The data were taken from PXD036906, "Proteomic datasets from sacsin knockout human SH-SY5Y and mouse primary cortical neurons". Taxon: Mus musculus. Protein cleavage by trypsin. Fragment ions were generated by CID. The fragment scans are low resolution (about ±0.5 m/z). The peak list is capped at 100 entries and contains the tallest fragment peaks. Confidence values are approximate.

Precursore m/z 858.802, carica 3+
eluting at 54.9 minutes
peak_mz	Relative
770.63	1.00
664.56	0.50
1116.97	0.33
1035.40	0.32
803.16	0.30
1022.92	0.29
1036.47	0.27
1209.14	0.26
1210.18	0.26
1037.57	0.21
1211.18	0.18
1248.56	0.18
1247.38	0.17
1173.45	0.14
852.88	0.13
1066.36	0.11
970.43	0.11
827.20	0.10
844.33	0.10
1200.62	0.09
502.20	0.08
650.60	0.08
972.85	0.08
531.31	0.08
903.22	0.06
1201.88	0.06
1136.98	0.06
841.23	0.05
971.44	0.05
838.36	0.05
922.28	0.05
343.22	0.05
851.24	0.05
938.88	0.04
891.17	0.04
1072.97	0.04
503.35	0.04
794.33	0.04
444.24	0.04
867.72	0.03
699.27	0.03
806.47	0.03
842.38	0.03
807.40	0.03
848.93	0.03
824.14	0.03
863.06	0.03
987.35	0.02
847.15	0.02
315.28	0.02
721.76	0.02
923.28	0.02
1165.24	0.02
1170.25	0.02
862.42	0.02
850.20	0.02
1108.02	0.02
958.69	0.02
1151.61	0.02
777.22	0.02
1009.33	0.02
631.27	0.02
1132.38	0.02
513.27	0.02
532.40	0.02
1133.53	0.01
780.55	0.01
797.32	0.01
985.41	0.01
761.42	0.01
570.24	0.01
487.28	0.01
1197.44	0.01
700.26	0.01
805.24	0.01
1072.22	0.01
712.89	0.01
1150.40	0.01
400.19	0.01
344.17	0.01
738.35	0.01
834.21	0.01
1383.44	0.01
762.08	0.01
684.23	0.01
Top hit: (tmt)-LTSPAAAEK(tmt)PDLAGYEAQGAR
ID confidence: near certain, 99%
Lower-ranked matches: nothing close
Calculated monoisotopic mass: 2573.3855 Da
Intensity explained: 61%
Backbone bonds with an ion: 14 of 20
Source protein: G-protein-signaling modulator 1 (Gpsm1, Q6IR34)
Location: 382-402
Order not fixed by the main ion series: P4-A5, A6-E8, P10-D11, Q18-A20
Interpreted peaks:
- y5, 502.20
- y7, 794.33
- y8, 851.24
- y9, 922.28
- y10, 1035.40
- y12, 1247.38
- y13++, 803.16
- y16++, 938.88
- y18++, 1022.92
- y19++, 1066.36
- y20++, 1116.97
- b1, 343.22
- b2, 444.24
- b3, 531.31
- b5, 699.27
- b8, 970.43
- b9++, 664.56
- b11++, 770.63
- b12++, 827.20
- b14++, 891.17
- b15++, 972.85
- b17++, 1072.97
- b20++, 1200.62
- a1, 315.28
- precursor-H2O+++, 852.88
- b3 iso1, 532.40
- b5 iso1, 700.26
- y9 iso1, 923.28
- b8 iso1, 971.44